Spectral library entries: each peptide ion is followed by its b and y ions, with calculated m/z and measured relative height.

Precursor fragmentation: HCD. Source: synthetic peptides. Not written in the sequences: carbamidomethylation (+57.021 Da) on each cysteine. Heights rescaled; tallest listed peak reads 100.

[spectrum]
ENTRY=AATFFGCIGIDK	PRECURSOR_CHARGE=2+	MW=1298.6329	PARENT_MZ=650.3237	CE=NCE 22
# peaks
pico 143.0815 intens. 18 b2
pico 147.1128 intens. 9 y1
pico 244.1292 intens. 45 b3
pico 262.1397 intens. 29 y2
pico 375.2238 intens. 7 y3
pico 391.1976 intens. 17 b4
pico 432.2453 intens. 25 y4
pico 455.2286 intens. 9 y8^2+
pico 528.7628 intens. 21 y9^2+
pico 538.2660 intens. 20 b5
pico 545.3293 intens. 9 y5
pico 579.2866 intens. 70 y10^2+
pico 595.2875 intens. 3 b6
pico 614.8052 intens. 7 y11^2+
pico 705.3600 intens. 12 y6
pico 755.3181 intens. 3 b7
pico 762.3815 intens. 100 y7
pico 868.4022 intens. 3 b8
pico 909.4499 intens. 100 y8
pico 925.4236 intens. 3 b9
pico 1038.5077 intens. 6 b10
pico 1056.5183 intens. 33 y9
pico 1153.5347 intens. 2 b11
pico 1157.5659 intens. 14 y10

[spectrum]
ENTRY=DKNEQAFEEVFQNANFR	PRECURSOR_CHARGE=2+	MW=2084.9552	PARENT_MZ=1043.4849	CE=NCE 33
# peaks
pico 175.1190 intens. 30 y1
pico 244.1292 intens. 48 b2
pico 322.1874 intens. 20 y2
pico 358.1721 intens. 39 b3
pico 436.2303 intens. 28 y3
pico 487.2147 intens. 38 b4
pico 507.2674 intens. 31 y4
pico 615.2733 intens. 21 b5
pico 621.3104 intens. 50 y5
pico 686.3104 intens. 21 b6
pico 733.3333 intens. 3 b12^2+
pico 749.3689 intens. 53 y6
pico 833.3788 intens. 15 b7
pico 896.4373 intens. 100 y7
pico 962.4214 intens. 10 b8
pico 985.9714 intens. 9 y16^2+
pico 995.5057 intens. 56 y8
pico 1091.4640 intens. 11 b9
pico 1124.5483 intens. 63 y9
pico 1190.5323 intens. 9 b10
pico 1253.5909 intens. 71 y10
pico 1337.6008 intens. 4 b11
pico 1400.6593 intens. 87 y11
pico 1465.6594 intens. 2 b12
pico 1471.6964 intens. 74 y12
pico 1579.7023 intens. 1 b13
pico 1599.7550 intens. 26 y13
pico 1728.7976 intens. 16 y14
pico 1842.8406 intens. 7 y15

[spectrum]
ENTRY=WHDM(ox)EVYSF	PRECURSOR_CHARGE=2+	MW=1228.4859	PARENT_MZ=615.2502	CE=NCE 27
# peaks
pico 166.0863 intens. 74 y1
pico 253.1183 intens. 100 y2
pico 324.1455 intens. 10 b2
pico 416.1816 intens. 15 y3
pico 532.7108 intens. 8 b8^2+
pico 715.2504 intens. 30 b5
pico 814.3188 intens. 82 b6
pico 977.3822 intens. 71 b7
pico 1064.4142 intens. 24 b8

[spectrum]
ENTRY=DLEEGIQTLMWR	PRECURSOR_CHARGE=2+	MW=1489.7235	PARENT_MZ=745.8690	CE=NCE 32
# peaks
pico 175.1190 intens. 23 y1
pico 229.1183 intens. 57 b2
pico 358.1609 intens. 22 b3
pico 361.1983 intens. 28 y2
pico 487.2035 intens. 5 b4
pico 492.2387 intens. 39 y3
pico 544.2249 intens. 16 b5
pico 605.3228 intens. 23 y4
pico 657.3090 intens. 6 b6
pico 688.3556 intens. 2 y11^2+
pico 706.3705 intens. 54 y5
pico 834.4291 intens. 100 y6
pico 947.5131 intens. 23 y7
pico 999.4993 intens. 1 b9
pico 1004.5346 intens. 96 y8
pico 1133.5771 intens. 70 y9
pico 1262.6198 intens. 30 y10

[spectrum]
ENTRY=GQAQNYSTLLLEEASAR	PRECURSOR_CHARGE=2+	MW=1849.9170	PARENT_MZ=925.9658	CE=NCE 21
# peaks
pico 175.1190 intens. 6 y1
pico 186.0873 intens. 14 b2
pico 246.1561 intens. 6 y2
pico 257.1244 intens. 11 b3
pico 333.1881 intens. 17 y3
pico 385.1830 intens. 10 b4
pico 404.2252 intens. 13 y4
pico 499.2259 intens. 11 b5
pico 533.2678 intens. 22 y5
pico 662.3104 intens. 63 y6
pico 749.3213 intens. 5 b7
pico 775.3945 intens. 55 y7
pico 797.9072 intens. 25 y14^2+
pico 833.4258 intens. 36 y15^2+
pico 850.3690 intens. 7 b8
pico 888.4785 intens. 53 y8
pico 897.4550 intens. 3 y16^2+
pico 963.4531 intens. 16 b9
pico 1001.5626 intens. 25 y9
pico 1076.5371 intens. 18 b10
pico 1102.6102 intens. 28 y10
pico 1189.6212 intens. 100 b11
pico 1318.6637 intens. 9 b12
pico 1352.7056 intens. 38 y12
pico 1447.7063 intens. 5 b13
pico 1466.7485 intens. 39 y13
pico 1518.7434 intens. 5 b14
pico 1594.8071 intens. 9 y14
pico 1665.8442 intens. 10 y15

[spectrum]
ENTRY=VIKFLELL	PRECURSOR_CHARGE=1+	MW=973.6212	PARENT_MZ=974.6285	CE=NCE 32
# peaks
pico 132.1019 intens. 3 y1
pico 213.1598 intens. 18 b2
pico 245.1860 intens. 8 y2
pico 341.2547 intens. 27 b3
pico 374.2286 intens. 4 y3
pico 487.3126 intens. 3 y4
pico 488.3231 intens. 100 b4
pico 601.4072 intens. 39 b5
pico 634.3810 intens. 4 y5
pico 730.4498 intens. 52 b6
pico 762.4760 intens. 34 y6
pico 843.5339 intens. 43 b7

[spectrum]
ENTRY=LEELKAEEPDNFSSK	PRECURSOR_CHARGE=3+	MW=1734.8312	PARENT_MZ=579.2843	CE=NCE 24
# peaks
pico 234.1448 intens. 2 y2
pico 243.1339 intens. 53 b2
pico 321.1768 intens. 3 y3
pico 372.1765 intens. 7 b3
pico 397.6876 intens. 46 y7^2+
pico 407.2213 intens. 2 b7^2+
pico 468.2453 intens. 2 y4
pico 471.7426 intens. 9 b8^2+
pico 485.2606 intens. 3 b4
pico 582.2882 intens. 6 y5
pico 626.2962 intens. 10 y11^2+
pico 682.8383 intens. 17 y12^2+
pico 697.3151 intens. 4 y6
pico 747.3596 intens. 100 y13^2+
pico 794.3679 intens. 28 y7
pico 795.3701 intens. 9 b14^2+
pico 811.8809 intens. 47 y14^2+
pico 813.4352 intens. 3 b7
pico 923.4105 intens. 3 y8
pico 942.4778 intens. 10 b8
pico 1052.4531 intens. 2 y9
pico 1123.4902 intens. 4 y10

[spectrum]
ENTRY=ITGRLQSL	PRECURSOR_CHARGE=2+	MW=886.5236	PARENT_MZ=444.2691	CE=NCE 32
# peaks
pico 132.1019 intens. 18 y1
pico 215.1390 intens. 10 b2
pico 219.1339 intens. 16 y2
pico 335.2057 intens. 1 b6^2+
pico 347.1925 intens. 2 y3
pico 378.7218 intens. 1 b7^2+
pico 428.2616 intens. 10 b4
pico 541.3456 intens. 3 b5
pico 616.3777 intens. 2 y5
pico 669.4042 intens. 19 b6
pico 673.3992 intens. 84 y6
pico 756.4363 intens. 14 b7
pico 774.4468 intens. 100 y7

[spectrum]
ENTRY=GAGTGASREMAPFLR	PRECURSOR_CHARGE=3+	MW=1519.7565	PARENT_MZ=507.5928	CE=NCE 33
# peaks
pico 129.0659 intens. 18 b2
pico 175.1190 intens. 12 y1
pico 186.0873 intens. 5 b3
pico 266.6657 intens. 10 y4^2+
pico 287.1350 intens. 3 b4
pico 288.2030 intens. 2 y2
pico 435.2714 intens. 4 y3
pico 510.2764 intens. 2 y8^2+
pico 532.3242 intens. 23 y4
pico 553.7924 intens. 9 y9^2+
pico 589.3110 intens. 14 y10^2+
pico 603.3613 intens. 7 y5
pico 617.8217 intens. 84 y11^2+
pico 658.3267 intens. 2 b8
pico 668.3455 intens. 23 y12^2+
pico 696.8563 intens. 100 y13^2+
pico 734.4018 intens. 4 y6
pico 863.4444 intens. 3 y7

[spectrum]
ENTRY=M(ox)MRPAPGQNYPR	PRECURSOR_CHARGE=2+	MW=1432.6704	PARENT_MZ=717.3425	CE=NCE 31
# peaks
pico 435.1843 intens. 25 b3
pico 677.3365 intens. 12 y5
pico 831.4108 intens. 25 y7
pico 999.5007 intens. 100 y9

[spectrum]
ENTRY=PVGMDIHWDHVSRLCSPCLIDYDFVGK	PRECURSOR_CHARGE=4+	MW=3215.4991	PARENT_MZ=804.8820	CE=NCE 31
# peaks
pico 147.1128 intens. 16 y1
pico 197.1284 intens. 49 b2
pico 204.1343 intens. 64 y2
pico 254.1499 intens. 13 b3
pico 303.2027 intens. 24 y3
pico 375.6838 intens. 4 b7^2+
pico 450.2711 intens. 25 y4
pico 500.2173 intens. 18 b5
pico 526.2369 intens. 11 b9^2+
pico 565.2980 intens. 9 y5
pico 594.7664 intens. 9 b10^2+
pico 613.3014 intens. 4 b6
pico 644.3006 intens. 4 b11^2+
pico 663.8235 intens. 11 y11^2+
pico 707.3396 intens. 16 y12^2+
pico 716.6572 intens. 18 b18^3+
pico 722.6872 intens. 5 y18^3+
pico 728.3614 intens. 33 y6
pico 750.3604 intens. 11 b7
pico 754.3519 intens. 11 b19^3+
pico 823.0560 intens. 4 y20^3+
pico 830.3889 intens. 5 b21^3+
pico 843.3883 intens. 35 y7
pico 868.7422 intens. 15 y21^3+
pico 906.4370 intens. 22 y22^3+
pico 923.0857 intens. 4 b23^3+
pico 944.7792 intens. 9 y23^3+
pico 956.4724 intens. 31 y8
pico 965.4635 intens. 16 y16^2+
pico 988.4594 intens. 9 y24^3+
pico 1007.4666 intens. 100 y25^3+
pico 1014.9977 intens. 15 y17^2+
pico 1040.4894 intens. 36 y26^3+
pico 1069.5564 intens. 13 y9
pico 1074.4822 intens. 18 b18^2+
pico 1083.5272 intens. 20 y18^2+
pico 1131.0243 intens. 16 b19^2+
pico 1141.0406 intens. 18 y19^2+
pico 1234.0803 intens. 15 y20^2+
pico 1245.0797 intens. 9 b21^2+
pico 1287.5939 intens. 9 b11
pico 1326.6399 intens. 4 y11
pico 1384.1249 intens. 4 b23^2+

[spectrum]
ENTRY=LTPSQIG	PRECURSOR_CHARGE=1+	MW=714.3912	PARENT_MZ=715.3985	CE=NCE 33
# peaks
pico 189.1234 intens. 3 y2
pico 215.1390 intens. 3 b2
pico 317.1819 intens. 17 y3
pico 404.2140 intens. 11 y4
pico 501.2667 intens. 100 y5
pico 527.2824 intens. 13 b5
pico 602.3144 intens. 10 y6
pico 640.3665 intens. 4 b6

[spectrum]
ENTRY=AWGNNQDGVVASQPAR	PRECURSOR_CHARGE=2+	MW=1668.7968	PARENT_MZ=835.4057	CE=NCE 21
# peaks
pico 175.1190 intens. 10 y1
pico 258.1237 intens. 19 b2
pico 315.1452 intens. 3 b3
pico 343.2088 intens. 81 y3
pico 429.1881 intens. 7 b4
pico 471.2674 intens. 22 y4
pico 543.2310 intens. 11 b5
pico 558.2994 intens. 39 y5
pico 629.3365 intens. 100 y6
pico 671.2896 intens. 11 b6
pico 678.3367 intens. 11 y13^2+
pico 706.8475 intens. 56 y14^2+
pico 728.4050 intens. 71 y7
pico 786.3165 intens. 19 b7
pico 799.8871 intens. 17 y15^2+
pico 884.4948 intens. 35 y9
pico 942.4064 intens. 22 b9
pico 999.5218 intens. 37 y10
pico 1041.4749 intens. 32 b10
pico 1112.5120 intens. 18 b11
pico 1127.5803 intens. 15 y11
pico 1199.5439 intens. 8 b12
pico 1241.6233 intens. 10 y12
pico 1327.6025 intens. 25 b13
pico 1355.6663 intens. 3 y13
pico 1412.6876 intens. 21 y14
pico 1495.6924 intens. 4 b15